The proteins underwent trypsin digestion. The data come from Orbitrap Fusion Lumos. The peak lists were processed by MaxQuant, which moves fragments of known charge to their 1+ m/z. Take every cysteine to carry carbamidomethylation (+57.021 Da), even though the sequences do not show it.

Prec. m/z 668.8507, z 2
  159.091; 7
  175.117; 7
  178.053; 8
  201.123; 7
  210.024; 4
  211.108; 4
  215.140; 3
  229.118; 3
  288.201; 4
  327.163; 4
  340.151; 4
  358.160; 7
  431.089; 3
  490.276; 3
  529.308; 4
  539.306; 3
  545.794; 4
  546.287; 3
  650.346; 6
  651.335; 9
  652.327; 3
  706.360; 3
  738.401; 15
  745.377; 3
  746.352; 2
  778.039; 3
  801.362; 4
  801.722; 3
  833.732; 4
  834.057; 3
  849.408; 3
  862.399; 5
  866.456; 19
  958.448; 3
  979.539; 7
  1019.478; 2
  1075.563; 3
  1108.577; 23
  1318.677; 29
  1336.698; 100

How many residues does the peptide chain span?
Length: 11 residues.

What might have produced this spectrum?
* EVELQAQHNLR: almost certain

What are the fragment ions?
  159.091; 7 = unknown
  175.117; 7 = y1
  178.053; 8 = unknown
  201.123; 7 = a2
  210.024; 4 = unknown
  211.108; 4 = b2-18
  215.140; 3 = unknown
  229.118; 3 = b2
  288.201; 4 = y2
  327.163; 4 = unknown
  340.151; 4 = b3-18
  358.160; 7 = b3
  431.089; 3 = unknown
  490.276; 3 = y8(2+)
  529.308; 4 = unknown
  539.306; 3 = y4
  545.794; 4 = y9-18(2+)
  546.287; 3 = y9-17(2+)
  650.346; 6 = y5-17
  651.335; 9 = unknown
  652.327; 3 = b6-18
  706.360; 3 = unknown
  738.401; 15 = y6
  745.377; 3 = unknown
  746.352; 2 = unknown
  778.039; 3 = unknown
  801.362; 4 = unknown
  801.722; 3 = unknown
  833.732; 4 = unknown
  834.057; 3 = unknown
  849.408; 3 = unknown
  862.399; 5 = unknown
  866.456; 19 = y7
  958.448; 3 = unknown
  979.539; 7 = y8
  1019.478; 2 = unknown
  1075.563; 3 = unknown
  1108.577; 23 = y9
  1318.677; 29 = unknown
  1336.698; 100 = precursor